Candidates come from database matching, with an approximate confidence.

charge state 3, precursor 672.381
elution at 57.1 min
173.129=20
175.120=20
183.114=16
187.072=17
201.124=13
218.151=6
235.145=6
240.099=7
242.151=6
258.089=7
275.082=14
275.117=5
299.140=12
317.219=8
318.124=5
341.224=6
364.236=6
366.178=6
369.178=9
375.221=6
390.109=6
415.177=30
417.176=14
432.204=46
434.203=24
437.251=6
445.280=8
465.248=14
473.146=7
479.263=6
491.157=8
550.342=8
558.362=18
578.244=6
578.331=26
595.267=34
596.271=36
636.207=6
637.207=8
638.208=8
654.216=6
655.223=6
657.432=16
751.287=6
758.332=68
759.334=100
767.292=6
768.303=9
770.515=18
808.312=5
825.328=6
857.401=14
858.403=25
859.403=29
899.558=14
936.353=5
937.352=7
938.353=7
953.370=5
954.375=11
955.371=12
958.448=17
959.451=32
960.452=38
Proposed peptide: VDLHLPGQQQELVIQVAK (confidence 90%)
Modifications: none; Elemental formula: C90H151N25O27; Calculated monoisotopic mass: 2014.1211 Da; Matched intensity: 15%; Bonds covered: 9 of 17; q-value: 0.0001; Residues whose order the peaks leave open: V1-H4, P6-Q10, A17-K18
Explained peaks:
578.331,b(5)
558.362,y(5)
770.515,y(7)
657.432,y(6)
899.558,y(8)
465.248,b(4)
201.124,y(2)-NH3
317.219,y(3)
445.280,y(4)
437.251,a(4)
218.151,y(2)

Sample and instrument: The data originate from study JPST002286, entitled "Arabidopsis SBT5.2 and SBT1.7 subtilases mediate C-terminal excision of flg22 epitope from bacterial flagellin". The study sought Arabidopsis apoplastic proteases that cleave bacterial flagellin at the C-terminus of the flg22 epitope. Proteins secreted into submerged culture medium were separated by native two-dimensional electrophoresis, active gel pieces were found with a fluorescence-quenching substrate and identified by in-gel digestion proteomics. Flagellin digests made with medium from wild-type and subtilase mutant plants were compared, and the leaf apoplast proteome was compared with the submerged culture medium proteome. Recorded for this sample: organism: Arabidopsis thaliana; strain: Columbia; material: submerged culture medium; genotype: wild type; medium: B5 liquid medium with 1% sucrose; extract: Lys-C/trypsin digest. Digested with trypsin. The measurements used Q Exactive as the mass spectrometer and HCD for fragmentation.